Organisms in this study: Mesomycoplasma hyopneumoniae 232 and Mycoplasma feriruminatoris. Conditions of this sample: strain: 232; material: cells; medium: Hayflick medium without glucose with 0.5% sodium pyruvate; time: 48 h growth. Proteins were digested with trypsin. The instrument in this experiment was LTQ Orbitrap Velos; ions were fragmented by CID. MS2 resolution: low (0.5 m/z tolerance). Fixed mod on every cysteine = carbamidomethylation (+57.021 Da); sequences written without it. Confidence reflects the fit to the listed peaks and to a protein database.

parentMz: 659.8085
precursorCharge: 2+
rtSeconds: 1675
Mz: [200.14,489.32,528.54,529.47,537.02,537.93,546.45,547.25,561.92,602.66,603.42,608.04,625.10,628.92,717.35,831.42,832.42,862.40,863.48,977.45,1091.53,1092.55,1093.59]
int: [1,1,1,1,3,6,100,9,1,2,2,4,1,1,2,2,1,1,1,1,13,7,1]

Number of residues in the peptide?
It has 11 residues.

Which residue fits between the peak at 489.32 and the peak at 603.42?
A difference of 114.10 is observed; it matches asparagine (N), residue mass 114.04.

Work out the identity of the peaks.
y4 = 489.32; y5 = 603.42; y7 = 831.42; y9 = 1091.53; y9^2 = 546.45; y10^2 = 602.66; y7 M+1 = 832.42; y9 M+1 = 1092.55

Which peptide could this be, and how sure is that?
- NLPYNNNNNNK, very strong, 99%

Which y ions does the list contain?
y4, y5, y7, y9 and y10.

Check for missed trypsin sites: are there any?
The peptide contains none.

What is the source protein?
Serine protease, subtilase family active site (mhp287, Q601B5, Mesomycoplasma hyopneumoniae), residues 732 to 742.

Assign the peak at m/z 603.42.
m/z 603.42 = y5; the last 5 residues (NNNNK), charge 1+.